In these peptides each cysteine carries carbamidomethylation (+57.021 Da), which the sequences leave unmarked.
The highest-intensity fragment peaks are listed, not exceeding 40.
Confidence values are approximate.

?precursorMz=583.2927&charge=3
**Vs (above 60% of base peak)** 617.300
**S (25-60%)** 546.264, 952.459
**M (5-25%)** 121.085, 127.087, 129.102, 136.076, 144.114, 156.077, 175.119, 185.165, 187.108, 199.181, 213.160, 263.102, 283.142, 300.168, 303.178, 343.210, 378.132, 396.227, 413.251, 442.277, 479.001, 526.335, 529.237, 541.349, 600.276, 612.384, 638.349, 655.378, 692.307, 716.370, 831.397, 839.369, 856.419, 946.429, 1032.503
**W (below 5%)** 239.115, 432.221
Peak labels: 175.119 -> y1, 303.178 -> y2, 432.221 -> y3, 546.264 -> y4, 617.300 -> y5, 716.370 -> y6, 831.397 -> y7, 946.429 -> y8, 300.168 -> b2, 413.251 -> b3, 526.335 -> b4, 655.378 -> b5, 1032.503 -> b8, 529.237 -> y4-NH3, 600.276 -> y5-NH3, 283.142 -> b2-NH3, 396.227 -> b3-NH3, 638.349 -> b5-NH3, 144.114 -> a1, 263.102 -> FD internal, 378.132 -> FDD internal
Hits:
1. [Carbamyl]-KQLLEFDDVANEQR - 70%
2. K[Carbamyl]QLLEFDDVANEQR - 15%
Positional isomers that this scan does not fully resolve.
Protein match: Protein translocase subunit SecA (secA, Q9LCT3)
Organism: Pseudomonas aeruginosa
Observed mass: 1746.856 Da

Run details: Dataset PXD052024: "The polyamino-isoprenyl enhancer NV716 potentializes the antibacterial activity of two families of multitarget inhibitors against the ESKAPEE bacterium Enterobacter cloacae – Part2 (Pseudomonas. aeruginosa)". The sample originates from Pseudomonas aeruginosa BWHPSA046. Sample details: strain: PAO1; material: total cell lysate; extract: streptavidin enrichment of desthiobiotin-clicked proteins. Proteins were cut into peptides with trypsin. Instrument used: Q Exactive Plus. These are deconvoluted peaks, so an ion of higher charge, the precursor included, can appear at its 1+ m/z.